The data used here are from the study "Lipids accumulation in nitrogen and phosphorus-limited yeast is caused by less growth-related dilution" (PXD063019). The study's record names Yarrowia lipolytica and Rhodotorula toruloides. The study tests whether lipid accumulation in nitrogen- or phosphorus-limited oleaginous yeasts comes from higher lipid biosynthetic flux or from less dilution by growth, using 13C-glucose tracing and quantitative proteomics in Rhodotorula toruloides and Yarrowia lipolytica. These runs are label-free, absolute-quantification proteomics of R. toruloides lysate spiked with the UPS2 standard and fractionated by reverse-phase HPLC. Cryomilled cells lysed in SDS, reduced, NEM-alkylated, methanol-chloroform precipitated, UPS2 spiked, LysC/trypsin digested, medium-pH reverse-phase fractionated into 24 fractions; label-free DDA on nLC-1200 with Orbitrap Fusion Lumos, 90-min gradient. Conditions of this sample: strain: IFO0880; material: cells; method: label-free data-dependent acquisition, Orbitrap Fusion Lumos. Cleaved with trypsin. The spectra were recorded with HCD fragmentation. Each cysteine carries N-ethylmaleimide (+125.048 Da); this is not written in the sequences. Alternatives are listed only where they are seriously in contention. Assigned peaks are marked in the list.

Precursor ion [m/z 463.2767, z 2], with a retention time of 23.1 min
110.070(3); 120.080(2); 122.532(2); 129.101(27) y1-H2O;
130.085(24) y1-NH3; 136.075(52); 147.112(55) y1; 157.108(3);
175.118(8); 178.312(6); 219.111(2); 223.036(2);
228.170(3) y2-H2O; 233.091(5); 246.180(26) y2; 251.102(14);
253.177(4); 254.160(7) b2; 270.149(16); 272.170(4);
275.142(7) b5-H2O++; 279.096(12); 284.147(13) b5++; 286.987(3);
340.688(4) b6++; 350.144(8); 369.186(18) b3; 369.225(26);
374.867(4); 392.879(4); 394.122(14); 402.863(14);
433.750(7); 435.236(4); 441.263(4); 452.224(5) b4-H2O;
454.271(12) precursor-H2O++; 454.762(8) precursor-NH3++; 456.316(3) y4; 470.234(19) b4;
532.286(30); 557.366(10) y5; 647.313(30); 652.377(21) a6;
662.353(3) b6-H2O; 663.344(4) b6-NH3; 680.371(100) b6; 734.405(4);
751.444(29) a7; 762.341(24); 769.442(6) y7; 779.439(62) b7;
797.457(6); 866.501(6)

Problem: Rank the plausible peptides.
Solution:
  RPDTPLVK (0.99)

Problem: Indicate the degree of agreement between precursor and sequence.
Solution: The theoretical m/z is 463.2769, which gives an error of -0.5 ppm.

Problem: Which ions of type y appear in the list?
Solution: y1, y2, y4, y5 and y7.